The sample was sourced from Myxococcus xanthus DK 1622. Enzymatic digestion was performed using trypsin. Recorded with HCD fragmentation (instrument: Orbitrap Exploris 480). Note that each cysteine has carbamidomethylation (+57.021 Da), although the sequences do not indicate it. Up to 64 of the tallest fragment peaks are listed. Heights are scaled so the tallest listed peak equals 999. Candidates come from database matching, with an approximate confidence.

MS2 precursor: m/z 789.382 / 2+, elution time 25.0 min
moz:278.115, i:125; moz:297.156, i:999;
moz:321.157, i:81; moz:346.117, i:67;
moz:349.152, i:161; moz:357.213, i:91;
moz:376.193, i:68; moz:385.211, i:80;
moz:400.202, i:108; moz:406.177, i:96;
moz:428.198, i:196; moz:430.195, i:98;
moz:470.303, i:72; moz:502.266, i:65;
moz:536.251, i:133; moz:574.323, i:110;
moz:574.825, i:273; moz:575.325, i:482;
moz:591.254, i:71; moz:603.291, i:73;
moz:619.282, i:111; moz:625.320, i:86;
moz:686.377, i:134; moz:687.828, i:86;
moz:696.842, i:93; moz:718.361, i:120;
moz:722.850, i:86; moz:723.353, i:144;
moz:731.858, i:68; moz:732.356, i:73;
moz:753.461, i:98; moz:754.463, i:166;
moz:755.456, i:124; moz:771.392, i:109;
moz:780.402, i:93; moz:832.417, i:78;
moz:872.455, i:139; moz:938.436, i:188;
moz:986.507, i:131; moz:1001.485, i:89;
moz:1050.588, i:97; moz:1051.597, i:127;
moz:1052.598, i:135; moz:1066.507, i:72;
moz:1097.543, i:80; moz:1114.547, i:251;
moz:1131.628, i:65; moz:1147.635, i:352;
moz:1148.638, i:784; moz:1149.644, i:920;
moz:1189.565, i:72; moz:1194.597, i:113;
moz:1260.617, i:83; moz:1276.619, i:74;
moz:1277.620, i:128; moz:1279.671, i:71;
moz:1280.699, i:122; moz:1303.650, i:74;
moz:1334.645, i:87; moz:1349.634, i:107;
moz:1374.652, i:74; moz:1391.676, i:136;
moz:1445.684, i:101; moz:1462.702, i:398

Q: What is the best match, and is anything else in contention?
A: IKDITDWNQYGGAP
Estimated probability: 0.99
Lower-ranked matches: none close

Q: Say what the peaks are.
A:
b3: 357.213
b4: 470.303
b6: 686.377
b7: 872.455
b8: 986.507
b9: 1114.547
b10: 1277.620
b11: 1334.645
b12: 1391.676
b13: 1462.702
b13(2+): 731.858
b9-NH3: 1097.543
b10-NH3: 1260.617
b12-NH3: 1374.652
b12-NH3(2+): 687.828
b13-NH3: 1445.684
b13-H2O(2+): 722.850
b13-NH3(2+): 723.353
internal-YGG: 278.115
internal-QYG: 349.152
internal-NQY: 406.177
b13(2+) 13C: 732.356

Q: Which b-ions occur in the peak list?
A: b3, b4, b6, b7, b8, b9, b10, b11, b12 and b13.

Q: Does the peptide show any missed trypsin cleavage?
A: After K2; 1 in total.